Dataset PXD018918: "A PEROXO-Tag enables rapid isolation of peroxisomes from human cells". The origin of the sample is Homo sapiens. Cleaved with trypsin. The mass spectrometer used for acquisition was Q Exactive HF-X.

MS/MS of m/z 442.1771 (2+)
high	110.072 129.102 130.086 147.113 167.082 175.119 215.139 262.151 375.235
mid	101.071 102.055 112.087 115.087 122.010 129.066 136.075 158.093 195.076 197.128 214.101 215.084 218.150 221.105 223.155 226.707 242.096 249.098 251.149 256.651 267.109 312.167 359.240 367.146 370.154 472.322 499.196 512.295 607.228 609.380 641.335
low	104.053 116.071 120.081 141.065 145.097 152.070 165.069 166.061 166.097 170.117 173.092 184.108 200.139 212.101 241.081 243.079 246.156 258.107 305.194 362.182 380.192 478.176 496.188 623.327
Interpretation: QMQEC[+45.9877]AK [confident, 98%]
Mods: methylthio (MMTS) blocking on C5; Error: -0.2 ppm; Share of listed intensity explained: 26%; From protein: Exosome RNA helicase MTR4 (MTREX, P42285); Position in protein: 934-940
Interpreted peaks:
101.07,a1
102.06,Imm-E
104.05,Imm-M
129.10,y1-H2O
130.09,y1-NH3
147.11,y1
200.14,y2-H2O
218.15,y2
242.10,b2-H2O
243.08,b2-NH3
367.15,y3
370.15,b3-H2O
478.18,y4-H2O
496.19,y4
499.20,b4-H2O
607.23,y5-NH3